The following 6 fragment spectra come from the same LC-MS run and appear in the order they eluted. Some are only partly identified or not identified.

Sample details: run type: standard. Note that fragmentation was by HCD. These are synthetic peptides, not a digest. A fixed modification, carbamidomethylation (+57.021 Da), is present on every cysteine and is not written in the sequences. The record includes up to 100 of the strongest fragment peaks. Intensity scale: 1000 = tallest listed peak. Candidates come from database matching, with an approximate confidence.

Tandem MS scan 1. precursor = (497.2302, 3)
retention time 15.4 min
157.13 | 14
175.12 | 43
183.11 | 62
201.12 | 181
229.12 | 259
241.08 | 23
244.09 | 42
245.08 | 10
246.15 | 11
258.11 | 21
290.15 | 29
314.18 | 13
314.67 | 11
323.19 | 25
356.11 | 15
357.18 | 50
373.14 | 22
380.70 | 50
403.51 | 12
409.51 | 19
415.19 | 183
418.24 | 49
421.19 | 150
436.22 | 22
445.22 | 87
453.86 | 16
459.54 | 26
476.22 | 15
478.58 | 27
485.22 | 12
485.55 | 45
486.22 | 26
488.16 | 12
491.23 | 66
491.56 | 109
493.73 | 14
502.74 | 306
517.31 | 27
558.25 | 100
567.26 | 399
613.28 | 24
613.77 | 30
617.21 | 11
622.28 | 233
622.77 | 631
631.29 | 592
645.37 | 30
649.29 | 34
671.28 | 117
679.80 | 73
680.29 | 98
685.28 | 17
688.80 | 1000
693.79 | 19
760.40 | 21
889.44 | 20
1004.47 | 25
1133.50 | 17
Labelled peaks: {"175.12": "y1", "290.15": "y2", "418.24": "y3", "517.31": "y4", "645.37": "y5", "323.19": "y5^2+", "760.40": "y6", "380.70": "y6^2+", "889.44": "y7", "445.22": "y7^2+", "1004.47": "y8", "502.74": "y8^2+", "1133.50": "y9", "567.26": "y9^2+", "631.29": "y10^2+", "421.19": "y10^3+", "688.80": "y11^2+", "459.54": "y11^3+", "229.12": "b2", "357.18": "b3", "486.22": "b4", "314.18": "y5-H2O^2+", "314.67": "y5-NH3^2+", "436.22": "y7-H2O^2+", "493.73": "y8-H2O^2+", "558.25": "y9-H2O^2+", "622.28": "y10-H2O^2+", "622.77": "y10-NH3^2+", "679.80": "y11-H2O^2+", "680.29": "y11-NH3^2+", "649.29": "b11-H2O^2+", "201.12": "a2", "491.23": "parent-H2O^3+", "491.56": "parent-NH3^3+", "244.09": "internal DQ", "245.08": "internal ED", "258.11": "internal QE", "373.14": "internal DQE", "488.16": "internal DQED"}
Leading candidate: LDQEDEDQVKDR (99%)

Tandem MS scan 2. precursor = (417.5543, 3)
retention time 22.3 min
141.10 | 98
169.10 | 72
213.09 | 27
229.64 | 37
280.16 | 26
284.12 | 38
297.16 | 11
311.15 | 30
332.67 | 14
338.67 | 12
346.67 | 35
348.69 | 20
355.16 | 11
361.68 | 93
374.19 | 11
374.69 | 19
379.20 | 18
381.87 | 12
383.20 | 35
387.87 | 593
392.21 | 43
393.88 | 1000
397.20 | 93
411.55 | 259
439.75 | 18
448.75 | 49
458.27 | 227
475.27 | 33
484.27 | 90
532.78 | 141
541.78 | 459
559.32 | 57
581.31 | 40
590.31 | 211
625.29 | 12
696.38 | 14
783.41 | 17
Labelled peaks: {"458.27": "y4", "229.64": "y4^2+", "559.32": "y5", "280.16": "y5^2+", "696.38": "y6", "348.69": "y6^2+", "783.41": "y7", "392.21": "y7^2+", "448.75": "y8^2+", "484.27": "y9^2+", "541.78": "y10^2+", "590.31": "y11^2+", "393.88": "y11^3+", "169.10": "b2", "284.12": "b3", "355.16": "b4", "346.67": "b7^2+", "397.20": "b8^2+", "383.20": "y7-H2O^2+", "439.75": "y8-H2O^2+", "475.27": "y9-H2O^2+", "532.78": "y10-H2O^2+", "581.31": "y11-H2O^2+", "141.10": "a2", "411.55": "parent-H2O^3+", "213.09": "internal PD"}
Leading candidate: APDALSHTPSVR (99%)

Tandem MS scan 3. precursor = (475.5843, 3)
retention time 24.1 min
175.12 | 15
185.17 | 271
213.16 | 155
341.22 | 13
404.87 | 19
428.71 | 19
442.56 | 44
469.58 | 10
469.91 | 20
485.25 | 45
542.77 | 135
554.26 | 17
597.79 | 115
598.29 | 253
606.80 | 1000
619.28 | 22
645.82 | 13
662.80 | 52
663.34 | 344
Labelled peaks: {"175.12": "y1", "554.26": "y4", "428.71": "y7^2+", "485.25": "y8^2+", "542.77": "y9^2+", "606.80": "y10^2+", "404.87": "y10^3+", "663.34": "y11^2+", "442.56": "y11^3+", "213.16": "b2", "341.22": "b3", "597.79": "y10-H2O^2+", "598.29": "y10-NH3^2+", "185.17": "a2", "469.58": "parent-H2O^3+", "469.91": "parent-NH3^3+"}
Leading candidate: VLQDLSSKTYDR (99%)

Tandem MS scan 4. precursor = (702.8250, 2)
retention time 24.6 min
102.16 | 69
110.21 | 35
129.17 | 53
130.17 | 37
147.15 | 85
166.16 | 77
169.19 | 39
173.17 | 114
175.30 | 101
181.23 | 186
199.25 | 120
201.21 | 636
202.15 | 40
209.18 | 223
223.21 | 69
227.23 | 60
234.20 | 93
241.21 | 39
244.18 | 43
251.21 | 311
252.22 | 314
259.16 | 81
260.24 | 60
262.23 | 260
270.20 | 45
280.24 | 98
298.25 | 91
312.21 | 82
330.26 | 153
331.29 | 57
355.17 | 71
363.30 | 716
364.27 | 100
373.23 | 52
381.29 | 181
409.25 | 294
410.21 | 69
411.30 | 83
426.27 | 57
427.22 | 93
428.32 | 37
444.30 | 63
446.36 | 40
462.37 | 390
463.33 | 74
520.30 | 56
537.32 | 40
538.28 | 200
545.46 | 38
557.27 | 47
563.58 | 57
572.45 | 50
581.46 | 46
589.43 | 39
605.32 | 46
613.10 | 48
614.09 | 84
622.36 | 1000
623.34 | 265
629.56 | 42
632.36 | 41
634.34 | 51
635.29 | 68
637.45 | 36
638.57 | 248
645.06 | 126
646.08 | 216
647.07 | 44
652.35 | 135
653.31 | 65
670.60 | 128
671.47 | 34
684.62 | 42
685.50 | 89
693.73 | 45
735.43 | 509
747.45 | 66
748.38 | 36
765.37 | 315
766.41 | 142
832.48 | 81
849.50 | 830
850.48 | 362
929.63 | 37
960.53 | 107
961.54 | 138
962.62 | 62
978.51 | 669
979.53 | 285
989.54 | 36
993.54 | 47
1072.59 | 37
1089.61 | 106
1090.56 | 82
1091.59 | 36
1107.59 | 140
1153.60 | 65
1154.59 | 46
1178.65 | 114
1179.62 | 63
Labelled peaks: no ion series assigned
Leading candidate: EPAEENLCVTSR (60%)

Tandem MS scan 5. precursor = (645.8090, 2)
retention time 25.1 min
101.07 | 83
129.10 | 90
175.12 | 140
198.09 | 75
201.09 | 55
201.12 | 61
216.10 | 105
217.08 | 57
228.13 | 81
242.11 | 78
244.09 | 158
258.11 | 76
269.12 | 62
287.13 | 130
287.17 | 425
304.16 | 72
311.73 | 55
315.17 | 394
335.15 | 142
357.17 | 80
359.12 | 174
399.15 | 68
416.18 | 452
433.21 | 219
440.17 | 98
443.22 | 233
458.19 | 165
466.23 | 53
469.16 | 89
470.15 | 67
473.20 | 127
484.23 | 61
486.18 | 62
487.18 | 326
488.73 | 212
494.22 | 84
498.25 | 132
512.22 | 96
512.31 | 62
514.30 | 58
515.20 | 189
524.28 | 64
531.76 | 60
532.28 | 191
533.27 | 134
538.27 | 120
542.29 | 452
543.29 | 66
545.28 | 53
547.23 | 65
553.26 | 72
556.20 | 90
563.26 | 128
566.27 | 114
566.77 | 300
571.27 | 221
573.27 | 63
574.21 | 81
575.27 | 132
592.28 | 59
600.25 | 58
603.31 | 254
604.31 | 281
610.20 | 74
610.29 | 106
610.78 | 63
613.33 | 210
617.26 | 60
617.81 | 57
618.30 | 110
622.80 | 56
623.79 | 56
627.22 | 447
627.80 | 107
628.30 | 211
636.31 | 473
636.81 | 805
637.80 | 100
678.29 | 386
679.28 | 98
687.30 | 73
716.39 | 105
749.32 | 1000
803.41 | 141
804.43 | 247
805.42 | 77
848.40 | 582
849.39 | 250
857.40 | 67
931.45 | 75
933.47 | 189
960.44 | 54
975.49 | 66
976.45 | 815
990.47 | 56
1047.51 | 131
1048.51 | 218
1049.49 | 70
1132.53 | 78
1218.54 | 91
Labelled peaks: {"175.12": "y1", "335.15": "y2", "563.26": "y4", "678.29": "y5", "749.32": "y6", "848.40": "y7", "976.45": "y8", "488.73": "y8^2+", "538.27": "y9^2+", "1132.53": "y10", "566.77": "y10^2+", "610.29": "y11^2+", "216.10": "b3", "315.17": "b4", "443.22": "b5", "542.29": "b6", "613.33": "b7", "857.40": "b9", "198.09": "b3-H2O", "524.28": "b6-H2O", "287.17": "a4", "514.30": "a6", "636.81": "parent-H2O^2+", "101.07": "Q immonium"}
Leading candidate: ASGVQVADEVCR (99%)

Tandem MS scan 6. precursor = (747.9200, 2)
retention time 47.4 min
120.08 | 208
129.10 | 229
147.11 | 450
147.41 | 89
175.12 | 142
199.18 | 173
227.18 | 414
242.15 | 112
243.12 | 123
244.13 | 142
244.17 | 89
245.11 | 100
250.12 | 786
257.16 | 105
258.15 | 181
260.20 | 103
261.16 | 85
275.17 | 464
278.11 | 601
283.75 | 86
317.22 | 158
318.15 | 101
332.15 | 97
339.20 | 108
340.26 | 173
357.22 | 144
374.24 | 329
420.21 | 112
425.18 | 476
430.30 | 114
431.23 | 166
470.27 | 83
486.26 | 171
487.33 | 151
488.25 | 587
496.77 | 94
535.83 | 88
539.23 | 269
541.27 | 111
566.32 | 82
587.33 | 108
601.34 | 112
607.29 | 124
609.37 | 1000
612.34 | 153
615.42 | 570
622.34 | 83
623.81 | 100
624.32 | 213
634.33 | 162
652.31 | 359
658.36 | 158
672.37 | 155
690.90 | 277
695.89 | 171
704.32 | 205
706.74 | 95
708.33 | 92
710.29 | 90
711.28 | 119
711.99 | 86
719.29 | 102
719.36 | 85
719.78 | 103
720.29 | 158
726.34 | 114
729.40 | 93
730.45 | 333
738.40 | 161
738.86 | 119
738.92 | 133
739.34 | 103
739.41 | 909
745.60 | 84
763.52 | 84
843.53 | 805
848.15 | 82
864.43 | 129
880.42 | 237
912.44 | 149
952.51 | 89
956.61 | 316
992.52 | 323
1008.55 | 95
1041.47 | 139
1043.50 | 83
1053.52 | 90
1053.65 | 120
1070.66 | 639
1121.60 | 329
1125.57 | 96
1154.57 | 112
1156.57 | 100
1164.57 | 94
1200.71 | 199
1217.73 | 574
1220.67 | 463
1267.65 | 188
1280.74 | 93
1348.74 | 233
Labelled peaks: {"147.11": "y1", "275.17": "y2", "374.24": "y3", "487.33": "y4", "615.42": "y5", "843.53": "y7", "956.61": "y8", "1070.66": "y9", "535.83": "y9^2+", "1217.73": "y10", "609.37": "y10^2+", "690.90": "y11^2+", "278.11": "b2", "425.18": "b3", "539.23": "b4", "652.31": "b5", "880.42": "b7", "1121.60": "b9", "1220.67": "b10", "1348.74": "b11", "129.10": "y1-H2O", "257.16": "y2-H2O", "258.15": "y2-NH3", "357.22": "y3-NH3", "1200.71": "y10-NH3", "250.12": "a2", "624.32": "a5", "738.92": "parent-H2O^2+", "739.41": "parent-NH3^2+", "199.18": "internal IL-CO", "227.18": "internal IL", "244.13": "internal DK", "120.08": "F immonium"}
Leading candidate: NYFNILDKIVQK (99%)